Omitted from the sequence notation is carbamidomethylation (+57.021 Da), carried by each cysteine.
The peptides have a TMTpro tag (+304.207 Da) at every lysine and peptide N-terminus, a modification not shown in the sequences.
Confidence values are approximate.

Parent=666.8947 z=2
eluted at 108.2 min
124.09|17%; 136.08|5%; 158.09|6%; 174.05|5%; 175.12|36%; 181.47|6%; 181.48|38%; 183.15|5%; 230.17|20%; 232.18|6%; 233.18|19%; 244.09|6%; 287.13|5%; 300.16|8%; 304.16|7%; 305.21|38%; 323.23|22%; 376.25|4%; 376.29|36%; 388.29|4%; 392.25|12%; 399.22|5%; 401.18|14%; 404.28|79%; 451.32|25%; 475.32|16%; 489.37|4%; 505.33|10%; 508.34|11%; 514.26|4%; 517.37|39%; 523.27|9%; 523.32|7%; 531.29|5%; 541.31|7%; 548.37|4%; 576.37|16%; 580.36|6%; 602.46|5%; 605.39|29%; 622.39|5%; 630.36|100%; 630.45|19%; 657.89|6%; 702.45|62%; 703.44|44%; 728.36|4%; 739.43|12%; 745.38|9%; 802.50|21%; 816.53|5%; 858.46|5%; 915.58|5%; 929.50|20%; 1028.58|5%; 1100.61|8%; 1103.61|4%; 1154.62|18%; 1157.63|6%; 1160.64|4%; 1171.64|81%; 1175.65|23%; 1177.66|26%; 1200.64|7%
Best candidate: VALDVLNER 0.99
Molecular formula: C52[13C]7H102N14[15N]2O18 | Matched intensity: 43% | Bonds covered: 8 of 8 | Organism: Mus musculus
Peak annotations: y1-NH3+ (158.09), y1+ (175.12), y2-NH3+ (287.13), internal ALD (300.16), y2+ (304.16), cleaved tag (305.21), a1+ (376.29), internal ALDV (399.22), y3-NH3+ (401.18), b1+ (404.28), b2+ (475.32), y4-NH3+ (514.26), y4+ (531.29), y5+ (630.36), p-H2O++ (657.89), b4+ (703.44), y6-NH3+ (728.36), y6+ (745.38), b5+ (802.50), y7+ (858.46), b6+ (915.58), y8+ (929.50)

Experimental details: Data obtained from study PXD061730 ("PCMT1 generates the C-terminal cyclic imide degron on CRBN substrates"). The study's record names Homo sapiens and Mus musculus. Recorded for this sample: run type: fraction series; material: hippocampus; tmt channels: wild type and Crbn knockout mice (4 each); fraction: 7. Proteolysis was carried out with trypsin. Data were collected with HCD fragmentation on Orbitrap Eclipse.